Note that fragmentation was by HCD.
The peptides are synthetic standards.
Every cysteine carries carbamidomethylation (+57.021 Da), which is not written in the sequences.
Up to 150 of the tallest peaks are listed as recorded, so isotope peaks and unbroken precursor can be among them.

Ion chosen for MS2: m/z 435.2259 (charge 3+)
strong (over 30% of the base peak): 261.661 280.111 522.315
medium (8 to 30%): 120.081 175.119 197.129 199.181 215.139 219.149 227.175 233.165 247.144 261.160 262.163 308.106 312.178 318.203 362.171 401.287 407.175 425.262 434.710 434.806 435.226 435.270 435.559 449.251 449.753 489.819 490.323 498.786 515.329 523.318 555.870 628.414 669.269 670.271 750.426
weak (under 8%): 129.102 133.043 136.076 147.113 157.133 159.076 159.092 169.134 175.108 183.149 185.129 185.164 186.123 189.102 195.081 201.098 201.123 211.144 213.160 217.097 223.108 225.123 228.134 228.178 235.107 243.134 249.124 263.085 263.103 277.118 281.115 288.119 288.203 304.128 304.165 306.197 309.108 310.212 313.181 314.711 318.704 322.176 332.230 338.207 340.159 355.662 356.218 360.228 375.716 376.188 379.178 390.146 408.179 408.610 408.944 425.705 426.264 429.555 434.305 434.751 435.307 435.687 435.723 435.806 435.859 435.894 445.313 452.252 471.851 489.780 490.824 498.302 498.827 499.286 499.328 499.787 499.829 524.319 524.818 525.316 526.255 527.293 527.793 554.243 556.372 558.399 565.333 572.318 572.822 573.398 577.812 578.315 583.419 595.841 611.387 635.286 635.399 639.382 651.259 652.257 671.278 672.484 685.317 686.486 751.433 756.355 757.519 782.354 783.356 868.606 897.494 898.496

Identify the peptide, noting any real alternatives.
CFVFDLPIHR
Posterior probability: 0.99

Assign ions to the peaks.
120.081: F immonium
133.043: a1
175.119: y1
183.149: internal-LP-CO
211.144: internal-LP
219.149: internal-FV-CO
235.107: internal-FD-CO
247.144: internal-FV
261.661: y4(2+)
262.163: y4(2+)+i
263.103: internal-FD
280.111: a2
281.115: a2+i
308.106: b2
309.108: b2+i
312.178: y2
313.181: y2+i
318.203: y5(2+)
318.704: y5(2+)+i
362.171: internal-VFD
375.716: y6(2+)
376.188: internal-FDL
379.178: a3
407.175: b3
408.179: b3+i
425.262: y3
426.264: y3+i
435.226: p(3+)
435.559: p(3+)+i
449.251: y7(2+)
449.753: y7(2+)+i
489.780: y8-H2O(2+)
498.786: y8(2+)
499.286: y8(2+)+i
499.787: y8(2+)+2i
522.315: y4
523.318: y4+i
524.319: y4+2i
554.243: b4
572.318: y9(2+)
572.822: y9(2+)+i
635.399: y5
651.259: b5-H2O
652.257: b5-H2O+i
669.269: b5
670.271: b5+i
671.278: b5+2i
750.426: y6
751.433: y6+i
782.354: b6
783.356: b6+i
897.494: y7
898.496: y7+i

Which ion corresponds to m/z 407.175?
The peak at m/z 407.175 comes from b3, that is, the first 3 residues (CFV), charge 1+.

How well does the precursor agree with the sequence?
Expected m/z 435.2254; deviation +1.2 ppm.